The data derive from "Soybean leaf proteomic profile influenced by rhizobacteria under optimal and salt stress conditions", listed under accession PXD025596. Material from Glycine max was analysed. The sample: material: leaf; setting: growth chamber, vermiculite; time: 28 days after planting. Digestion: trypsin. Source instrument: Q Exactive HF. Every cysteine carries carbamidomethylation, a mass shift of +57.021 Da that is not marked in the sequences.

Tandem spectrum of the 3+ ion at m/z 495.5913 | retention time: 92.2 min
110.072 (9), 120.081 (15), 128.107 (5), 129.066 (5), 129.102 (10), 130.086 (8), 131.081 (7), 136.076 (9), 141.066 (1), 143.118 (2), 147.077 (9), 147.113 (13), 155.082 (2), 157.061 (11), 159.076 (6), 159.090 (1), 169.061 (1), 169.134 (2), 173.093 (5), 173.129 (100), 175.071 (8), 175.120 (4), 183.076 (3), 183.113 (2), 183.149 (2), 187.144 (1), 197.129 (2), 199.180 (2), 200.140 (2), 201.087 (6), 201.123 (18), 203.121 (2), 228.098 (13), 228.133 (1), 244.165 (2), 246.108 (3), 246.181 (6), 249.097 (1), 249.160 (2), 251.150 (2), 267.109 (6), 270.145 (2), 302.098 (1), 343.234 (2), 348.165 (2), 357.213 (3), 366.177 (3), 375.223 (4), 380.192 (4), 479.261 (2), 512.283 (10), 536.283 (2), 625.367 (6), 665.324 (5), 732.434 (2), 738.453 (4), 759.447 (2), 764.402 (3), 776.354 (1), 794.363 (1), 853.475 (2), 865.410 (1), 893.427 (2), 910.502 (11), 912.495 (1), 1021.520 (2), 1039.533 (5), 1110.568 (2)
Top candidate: SLSSAEGDILHEVK - 99%
Formula: C63H105N17O24
Calculated monoisotopic mass: 1483.7518 Da
From protein: alpha-amylase (LOC100788193, A0A0R0IUQ7)
Residues: 174-187
Organism: Glycine max
Order not fixed by the main ion series: S1-L2, S3-A5
What each peak is: 110.072 -> H immonium | 129.102 -> y1-H2O | 130.086 -> y1-NH3 | 131.081 -> internal SA-CO | 141.066 -> internal SA-H2O | 147.077 -> internal SS-CO | 147.113 -> y1 | 157.061 -> internal SS-H2O | 159.076 -> internal SA | 173.093 -> internal AE-CO | 173.129 -> a2 | 175.071 -> internal SS | 183.076 -> internal AE-H2O | 183.113 -> b2-H2O | 201.087 -> internal AE | 201.123 -> b2 | 228.098 -> internal SSA-H2O | 246.108 -> internal SSA | 246.181 -> y2 | 249.097 -> internal HE-H2O | 251.150 -> internal LH | 267.109 -> internal HE | 270.145 -> b3-H2O | 302.098 -> internal EGD | 348.165 -> internal HEV-H2O | 357.213 -> y3-H2O | 366.177 -> internal HEV | 375.223 -> y3 | 380.192 -> internal LHE | 479.261 -> internal DILH | 512.283 -> y4 | 625.367 -> y5 | 738.453 -> y6 | 853.475 -> y7 | 910.502 -> y8 | 1039.533 -> y9